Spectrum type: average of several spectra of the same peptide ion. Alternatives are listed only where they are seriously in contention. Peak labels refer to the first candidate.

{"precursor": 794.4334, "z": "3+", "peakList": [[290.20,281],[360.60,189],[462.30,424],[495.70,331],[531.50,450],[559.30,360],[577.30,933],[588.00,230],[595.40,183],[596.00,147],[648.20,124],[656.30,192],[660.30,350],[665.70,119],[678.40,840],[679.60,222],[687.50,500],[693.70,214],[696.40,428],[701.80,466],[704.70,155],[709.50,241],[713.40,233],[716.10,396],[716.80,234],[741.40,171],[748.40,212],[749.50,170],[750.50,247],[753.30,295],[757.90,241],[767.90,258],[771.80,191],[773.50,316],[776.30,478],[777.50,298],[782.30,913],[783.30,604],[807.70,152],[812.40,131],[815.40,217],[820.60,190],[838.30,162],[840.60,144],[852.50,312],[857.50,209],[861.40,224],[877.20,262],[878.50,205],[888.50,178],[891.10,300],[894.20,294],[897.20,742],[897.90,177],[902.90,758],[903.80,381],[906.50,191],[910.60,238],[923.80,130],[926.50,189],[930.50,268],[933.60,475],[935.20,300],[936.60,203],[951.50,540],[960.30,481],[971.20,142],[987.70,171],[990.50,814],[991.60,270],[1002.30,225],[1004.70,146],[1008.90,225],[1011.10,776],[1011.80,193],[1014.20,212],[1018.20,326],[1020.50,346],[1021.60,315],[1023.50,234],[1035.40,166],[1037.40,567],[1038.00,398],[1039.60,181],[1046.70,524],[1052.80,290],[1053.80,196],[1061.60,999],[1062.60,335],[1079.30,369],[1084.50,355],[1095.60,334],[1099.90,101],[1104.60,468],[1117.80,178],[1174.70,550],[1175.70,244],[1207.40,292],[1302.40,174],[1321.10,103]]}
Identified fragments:
mz,ion
290.20,y2
462.30,y4
577.30,y5
678.40,y6
951.50,y8
1079.30,y9
1207.40,y10
696.40,y12++
753.30,y13++
990.50,b10
1061.60,b11
531.50,b11++
1174.70,b12
588.00,b12++
716.10,b14++
852.50,b16++
902.90,b17++
1011.10,b19++
1046.70,b20++
894.20,b17-H2O++
1002.30,b19-H2O++
679.60,y6 isotope
991.60,b10 isotope
1062.60,b11 isotope
1175.70,b12 isotope
Putative IDs:
  VPAINGIVLLAIQQC[Carbamidomethyl]ITDTADR 99%
Modified residues: carbamidomethylation on C15 | Cleavages seen: 11 of 21 | Protein: AP-3 complex subunit beta (apl6, O13939) | Order not fixed by the main ion series: V1-L9, C15-I16, D21-R22

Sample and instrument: Sample organism: Schizosaccharomyces pombe. The spectra were recorded with CID fragmentation. Expect fragment mass errors of up to 0.5 m/z.